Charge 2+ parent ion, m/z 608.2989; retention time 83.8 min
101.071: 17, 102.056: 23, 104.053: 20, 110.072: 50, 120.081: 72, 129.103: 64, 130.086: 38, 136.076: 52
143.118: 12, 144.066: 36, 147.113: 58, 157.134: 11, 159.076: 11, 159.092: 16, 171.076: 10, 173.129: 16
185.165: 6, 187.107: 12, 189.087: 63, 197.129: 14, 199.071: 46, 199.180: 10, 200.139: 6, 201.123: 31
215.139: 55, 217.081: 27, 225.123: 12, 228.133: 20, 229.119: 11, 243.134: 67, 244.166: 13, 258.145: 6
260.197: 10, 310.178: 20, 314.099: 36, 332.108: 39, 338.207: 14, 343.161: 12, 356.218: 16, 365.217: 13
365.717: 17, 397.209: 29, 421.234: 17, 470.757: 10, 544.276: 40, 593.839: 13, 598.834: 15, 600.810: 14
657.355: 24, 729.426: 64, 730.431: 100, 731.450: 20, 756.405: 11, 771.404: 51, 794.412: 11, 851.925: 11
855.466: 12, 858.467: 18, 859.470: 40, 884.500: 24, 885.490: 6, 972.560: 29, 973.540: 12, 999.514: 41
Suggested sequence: DTDINIFSYK
ID confidence: high, 99%
Other possibilities: none
Elemental formula: C55H82N12O19 | Measured neutral mass: 1214.583 Da
Ions assigned: 147.113: y1, 310.178: y2, 397.209: y3, 544.276: y4, 657.355: y5, 771.404: y6, 999.514: y8, 217.081: b2, 332.108: b3, 129.103: y1-H2O, 130.086: y1-NH3, 199.071: b2-H2O, 314.099: b3-H2O, 189.087: a2, 343.161: int(DIN), 120.081: imm. F, 136.076: imm. Y

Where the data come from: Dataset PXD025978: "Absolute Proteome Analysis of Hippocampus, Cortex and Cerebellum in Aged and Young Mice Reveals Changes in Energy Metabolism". This sample is of Mus musculus origin. Conditions of this sample: strain: C57BL/10J; extract: SDS lysate, MED FASP LysC and trypsin digest. Digestion of the proteins employed trypsin. Precursors were fragmented using HCD; instrument: Q Exactive HF.